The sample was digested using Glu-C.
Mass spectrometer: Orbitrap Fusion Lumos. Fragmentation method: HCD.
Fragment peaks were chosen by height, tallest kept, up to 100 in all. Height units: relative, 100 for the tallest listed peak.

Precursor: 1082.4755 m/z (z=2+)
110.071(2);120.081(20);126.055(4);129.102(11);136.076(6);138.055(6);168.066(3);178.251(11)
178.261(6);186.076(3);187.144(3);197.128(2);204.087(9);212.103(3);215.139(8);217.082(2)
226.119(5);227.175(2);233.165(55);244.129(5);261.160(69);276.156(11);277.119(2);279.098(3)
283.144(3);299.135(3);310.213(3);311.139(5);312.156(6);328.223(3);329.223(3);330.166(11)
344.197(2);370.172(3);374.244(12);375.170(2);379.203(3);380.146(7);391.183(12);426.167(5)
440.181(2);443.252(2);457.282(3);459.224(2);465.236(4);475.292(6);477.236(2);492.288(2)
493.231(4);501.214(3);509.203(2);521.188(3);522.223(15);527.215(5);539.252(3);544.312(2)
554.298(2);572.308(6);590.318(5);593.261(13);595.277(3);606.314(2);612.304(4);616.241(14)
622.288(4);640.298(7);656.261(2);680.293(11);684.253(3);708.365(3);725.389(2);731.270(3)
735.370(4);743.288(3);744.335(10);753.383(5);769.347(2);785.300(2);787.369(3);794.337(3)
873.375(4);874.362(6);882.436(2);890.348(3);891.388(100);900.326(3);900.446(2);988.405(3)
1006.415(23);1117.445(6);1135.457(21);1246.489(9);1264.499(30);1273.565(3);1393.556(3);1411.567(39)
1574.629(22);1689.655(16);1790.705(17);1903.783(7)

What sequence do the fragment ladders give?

Neutral precursor mass: 2162.936 Da, from m/z 1082.4755 at charge 2+.

With water plus a proton (19.018) as the starting point, the y ladder from the C-terminus reads:
y2 276.156: +257.138 = maybe E + K, or R + T; order not shown
y3 391.183: +115.027 = D
y4 522.223: +131.040 = M
y5 593.261: +71.038 = A
y6 680.293: +87.032 = S
y7 794.337: +114.044 = N
y8 891.388: +97.051 = P
y9 1006.415: +115.027 = D
y10 1135.457: +129.042 = E
y11 1264.499: +129.042 = E
y12 1411.567: +147.068 = F
y13 1574.629: +163.062 = Y
y14 1689.655: +115.026 = D
y15 1790.705: +101.050 = T
y16 1903.783: +113.078 = L/I
From the last y ion up to MH+: 260.16 = maybe F + L/I; order not shown

b series from the N-terminal end, starting value H+ (1.007):
b2 261.160: +260.153 = maybe F + L/I; order not shown
b3 374.244: +113.084 = L/I
b4 475.292: +101.048 = T
b5 590.318: +115.026 = D
b6 753.383: +163.065 = Y
b7 900.446: +147.063 = F
b? 1273.565: +373.119 = a gap, left open

These singly charged ions give only part of the sequence: [260.153]LTDYFEEDPNSAMD[257.138]. L stands for leucine or isoleucine, which have the same mass.

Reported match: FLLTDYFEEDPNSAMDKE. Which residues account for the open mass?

260.153 Da is FL, whose residues add up to 260.152.
257.138 Da is KE, whose residues add up to 257.138.
The peptide's calculated mass is 2162.935 Da.

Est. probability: 0.99
Identified fragments: Imm-F = 120.08; Imm-Y = 136.08; LT-CO internal = 187.14; LT-H2O internal = 197.13; PN internal = 212.10; LT internal = 215.14; TD internal = 217.08; LL internal = 227.18; a2 = 233.17; DK internal = 244.13; b2 = 261.16; y2 = 276.16; FE internal = 277.12; DY internal = 279.10; YF-CO internal = 283.14; PNS internal = 299.14; LLT-H2O internal = 310.21; YF internal = 311.14; LTD-H2O internal = 312.16; LLT internal = 328.22; LTD internal = 330.17; PNSA internal = 370.17; b3 = 374.24; MDK internal = 375.17; TDY internal = 380.15; y3 = 391.18; DYF internal = 426.17; YFE internal = 440.18; LLTD internal = 443.25; b4-H2O = 457.28; b4 = 475.29; LTDY internal = 493.23; PNSAM internal = 501.21; FEED internal = 521.19; y4 = 522.22; TDYF internal = 527.22; b5-H2O = 572.31; b5 = 590.32; y5 = 593.26; PNSAMD internal = 616.24; y6 = 680.29; a6 = 725.39; b6-H2O = 735.37; b6 = 753.38; y7 = 794.34; y8-H2O = 873.38; y8-NH3 = 874.36; b7-H2O = 882.44; y8 = 891.39; b7 = 900.45; y9-H2O = 988.41; y9 = 1006.42; y10-H2O = 1117.45; y10 = 1135.46; y11-H2O = 1246.49; y11 = 1264.50; b10 = 1273.57; y12-H2O = 1393.56; y12 = 1411.57; y13 = 1574.63; y14 = 1689.66; y15 = 1790.71; y16 = 1903.78